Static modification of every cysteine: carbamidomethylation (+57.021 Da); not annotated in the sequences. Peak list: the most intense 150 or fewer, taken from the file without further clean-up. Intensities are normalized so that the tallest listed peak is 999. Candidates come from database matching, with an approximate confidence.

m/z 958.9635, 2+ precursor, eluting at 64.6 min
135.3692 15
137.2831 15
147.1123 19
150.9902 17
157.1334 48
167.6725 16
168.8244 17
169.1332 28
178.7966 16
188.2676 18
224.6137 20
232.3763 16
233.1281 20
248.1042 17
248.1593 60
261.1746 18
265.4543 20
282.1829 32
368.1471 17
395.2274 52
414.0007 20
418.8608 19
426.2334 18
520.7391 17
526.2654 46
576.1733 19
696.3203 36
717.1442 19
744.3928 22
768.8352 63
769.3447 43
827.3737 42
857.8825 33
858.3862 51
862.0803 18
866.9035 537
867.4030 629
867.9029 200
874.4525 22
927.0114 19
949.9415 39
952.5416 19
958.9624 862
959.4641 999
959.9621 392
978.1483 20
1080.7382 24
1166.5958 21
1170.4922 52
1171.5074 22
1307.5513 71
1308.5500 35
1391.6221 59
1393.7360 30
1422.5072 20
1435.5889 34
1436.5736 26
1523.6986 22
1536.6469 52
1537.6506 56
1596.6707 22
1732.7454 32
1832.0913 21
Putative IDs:
1) ALPVTQHDDIWDMFTK - very high
Modified residues: none
Theoretical neutral mass: 1915.9138 Da
Precursor error: -0.7 ppm
Explained intensity: 84%
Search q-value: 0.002
Species: Schizosaccharomyces pombe
Stretches of unproven order: A1-L2, T5-Q6, D8-I10, W11-D12
Peak assignments:
147.1123	y1
157.1334	a2
248.1593	y2
282.1829	b3
395.2274	y3
426.2334	internal-PVTQ
526.2654	y4
696.3203	b12 2+
768.8352	y12 2+
827.3737	y6
857.8825	y14-H2O 2+
858.3862	y14-NH3 2+
866.9035	y14 2+
867.4030	y14 2+ isotope
867.9029	y14 2+ 2nd isotope
949.9415	precursor-H2O 2+
958.9624	precursor 2+
959.4641	precursor 2+ isotope
959.9621	precursor 2+ 2nd isotope
1170.4922	y9
1307.5513	y10
1308.5500	y10 isotope
1536.6469	y12
1537.6506	y12 isotope

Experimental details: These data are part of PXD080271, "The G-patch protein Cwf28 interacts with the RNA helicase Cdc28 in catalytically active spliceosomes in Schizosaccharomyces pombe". Sampled organism(s): Schizosaccharomyces pombe. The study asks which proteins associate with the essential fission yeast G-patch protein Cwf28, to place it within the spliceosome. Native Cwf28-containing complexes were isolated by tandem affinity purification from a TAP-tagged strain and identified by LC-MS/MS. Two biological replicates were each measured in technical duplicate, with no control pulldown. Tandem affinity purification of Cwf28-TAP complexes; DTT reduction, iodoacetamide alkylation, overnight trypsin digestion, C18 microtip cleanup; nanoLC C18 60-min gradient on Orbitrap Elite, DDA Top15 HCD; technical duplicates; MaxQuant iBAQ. Sample conditions: strain: h- cwf28-TAP::KanMX4; genotype: Cwf28 C-terminally TAP-tagged; material: tandem affinity purification eluate from cells; treatment: bait: Cwf28-TAP; medium: YE + 5S, 32 °C; extract: tandem affinity purification, tryptic digest. Protease for the digest: trypsin. Instrument: LTQ Orbitrap Elite, HCD.